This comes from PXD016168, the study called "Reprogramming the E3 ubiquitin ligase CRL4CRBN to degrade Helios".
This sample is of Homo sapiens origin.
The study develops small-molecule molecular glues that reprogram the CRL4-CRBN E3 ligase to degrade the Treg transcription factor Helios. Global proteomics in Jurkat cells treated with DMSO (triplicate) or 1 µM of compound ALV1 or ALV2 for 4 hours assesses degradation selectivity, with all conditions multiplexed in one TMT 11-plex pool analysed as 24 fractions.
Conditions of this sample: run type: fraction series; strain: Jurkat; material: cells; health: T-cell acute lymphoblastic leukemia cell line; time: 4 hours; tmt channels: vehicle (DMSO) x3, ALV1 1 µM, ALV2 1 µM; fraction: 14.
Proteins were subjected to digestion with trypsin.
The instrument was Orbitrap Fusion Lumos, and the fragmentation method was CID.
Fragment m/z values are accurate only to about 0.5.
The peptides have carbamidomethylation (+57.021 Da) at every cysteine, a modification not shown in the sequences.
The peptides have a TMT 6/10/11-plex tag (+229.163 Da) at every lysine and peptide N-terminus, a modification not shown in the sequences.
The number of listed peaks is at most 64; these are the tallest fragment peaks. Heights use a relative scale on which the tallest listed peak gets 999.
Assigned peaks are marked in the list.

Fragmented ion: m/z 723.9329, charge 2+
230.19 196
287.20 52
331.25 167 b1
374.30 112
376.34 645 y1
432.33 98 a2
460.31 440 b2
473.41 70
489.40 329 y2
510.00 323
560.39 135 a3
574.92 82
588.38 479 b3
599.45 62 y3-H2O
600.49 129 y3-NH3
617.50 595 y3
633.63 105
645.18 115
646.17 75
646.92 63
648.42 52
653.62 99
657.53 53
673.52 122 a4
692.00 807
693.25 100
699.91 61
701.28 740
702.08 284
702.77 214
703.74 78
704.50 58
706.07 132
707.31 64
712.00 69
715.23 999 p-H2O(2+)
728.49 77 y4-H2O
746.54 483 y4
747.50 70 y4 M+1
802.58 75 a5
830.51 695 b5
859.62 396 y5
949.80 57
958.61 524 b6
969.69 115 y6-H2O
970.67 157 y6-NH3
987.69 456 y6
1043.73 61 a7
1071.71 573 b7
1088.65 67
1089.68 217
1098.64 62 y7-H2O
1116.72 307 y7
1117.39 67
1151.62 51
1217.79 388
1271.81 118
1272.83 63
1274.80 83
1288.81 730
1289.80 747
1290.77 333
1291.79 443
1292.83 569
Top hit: TEQLEQLK
Assignment confidence: 99%
Could also be: nothing close
Mods: only the fixed ones; Formula: C58[13C]8H113N13[15N]2O20; Share of listed intensity explained: 51%; Bonds covered: 7 of 7; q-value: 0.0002; Source protein: Calcium-binding and coiled-coil domain-containing protein 2 (CALCOCO2, Q13137); Position in protein: 255-262; Organism: Homo sapiens; Neutral mass: 1445.851 Da